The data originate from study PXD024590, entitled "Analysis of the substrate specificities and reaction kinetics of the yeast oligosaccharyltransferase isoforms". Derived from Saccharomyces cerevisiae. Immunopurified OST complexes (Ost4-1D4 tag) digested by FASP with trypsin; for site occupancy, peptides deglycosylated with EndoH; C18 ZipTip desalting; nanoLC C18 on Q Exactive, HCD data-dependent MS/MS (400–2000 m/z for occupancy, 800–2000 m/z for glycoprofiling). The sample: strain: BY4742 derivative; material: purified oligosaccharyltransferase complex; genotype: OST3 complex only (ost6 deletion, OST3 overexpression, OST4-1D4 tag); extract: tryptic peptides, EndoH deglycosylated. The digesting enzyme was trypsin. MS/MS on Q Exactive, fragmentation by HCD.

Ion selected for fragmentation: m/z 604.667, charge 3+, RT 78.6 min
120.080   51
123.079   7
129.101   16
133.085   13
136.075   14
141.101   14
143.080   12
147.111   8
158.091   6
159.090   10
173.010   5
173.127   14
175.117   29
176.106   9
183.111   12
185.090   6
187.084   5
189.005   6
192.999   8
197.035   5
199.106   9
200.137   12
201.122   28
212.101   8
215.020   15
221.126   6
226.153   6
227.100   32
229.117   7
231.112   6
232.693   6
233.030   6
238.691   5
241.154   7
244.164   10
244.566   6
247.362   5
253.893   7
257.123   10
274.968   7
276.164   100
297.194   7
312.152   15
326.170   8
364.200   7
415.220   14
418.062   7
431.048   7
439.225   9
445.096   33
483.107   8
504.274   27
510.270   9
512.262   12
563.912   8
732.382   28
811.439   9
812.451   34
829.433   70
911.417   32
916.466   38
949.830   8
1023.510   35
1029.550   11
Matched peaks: y1 +R = 175.117 | y2 +T = 276.164 | y4 +ID = 504.274 | y6 +EV = 732.382 | y7 +P = 829.433 | y7++ = 415.220 | y8 +S = 916.466 | y9 +L = 1029.550 | b2 +AA = 143.080 | y1-NH3 = 158.091 | b3-H2O = 212.101 | int. ANA = 257.123 | int. PEV = 326.170
Assignment: AASLANAAILSPEVIDTR
Confidence: 90%
Chemical formula: C78H134N22O27 | Calculated mass: 1810.9789 Da | Cleavages seen: 8 of 17 | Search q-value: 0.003 | Protein: Cytochrome c oxidase assembly protein COX11, mitochondrial (COX11, P19516) | Location: 278-295